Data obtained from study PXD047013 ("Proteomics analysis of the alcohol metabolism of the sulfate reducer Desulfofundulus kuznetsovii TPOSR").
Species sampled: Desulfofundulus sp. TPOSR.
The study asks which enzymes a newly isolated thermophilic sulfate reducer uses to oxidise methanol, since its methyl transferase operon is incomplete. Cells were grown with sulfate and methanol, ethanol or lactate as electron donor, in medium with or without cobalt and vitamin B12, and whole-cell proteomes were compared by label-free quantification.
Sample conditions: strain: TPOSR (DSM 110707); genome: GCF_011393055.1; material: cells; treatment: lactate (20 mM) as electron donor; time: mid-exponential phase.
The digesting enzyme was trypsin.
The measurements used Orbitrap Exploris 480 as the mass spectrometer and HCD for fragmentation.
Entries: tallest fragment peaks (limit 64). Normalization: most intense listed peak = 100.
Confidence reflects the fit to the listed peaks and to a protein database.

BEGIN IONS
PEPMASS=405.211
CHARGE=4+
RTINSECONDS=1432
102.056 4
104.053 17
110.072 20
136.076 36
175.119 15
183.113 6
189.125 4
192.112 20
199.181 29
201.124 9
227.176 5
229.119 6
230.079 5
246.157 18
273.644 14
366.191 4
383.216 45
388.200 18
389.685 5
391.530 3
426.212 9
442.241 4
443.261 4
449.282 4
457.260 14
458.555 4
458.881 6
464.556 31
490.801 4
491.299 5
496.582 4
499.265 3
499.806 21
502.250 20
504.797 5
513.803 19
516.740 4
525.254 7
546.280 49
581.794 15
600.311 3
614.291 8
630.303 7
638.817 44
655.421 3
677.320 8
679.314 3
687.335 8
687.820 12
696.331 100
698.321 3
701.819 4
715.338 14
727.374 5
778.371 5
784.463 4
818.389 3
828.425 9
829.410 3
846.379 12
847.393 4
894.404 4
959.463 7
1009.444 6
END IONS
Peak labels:
696.331  y11²⁺
546.280  y4
383.216  y3
638.817  y10²⁺
136.076  immonium Y
464.556  y11³⁺
199.181  a2
110.072  immonium H
192.112  y3²⁺
502.250  y12³⁺
388.200  y9³⁺
246.157  y2
104.053  immonium M
175.119  y1
581.794  y9²⁺
273.644  y4²⁺
687.820  y11-NH3²⁺
201.124  LD-CO internal
426.212  y10³⁺
677.320  y5
525.254  y8²⁺
630.303  y10-NH3²⁺
229.119  LD internal
230.079  DN internal
389.685  y6²⁺
227.176  b2
778.371  y6
516.740  y8-NH3²⁺
366.191  y3-NH3
499.265  DNLR internal
Best candidate: LLDNLRDTMYHAR (confident, 99%)
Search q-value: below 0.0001 | Source protein: Peptide deformylase (def, A0A1M6BPS5) | Residues: 31-43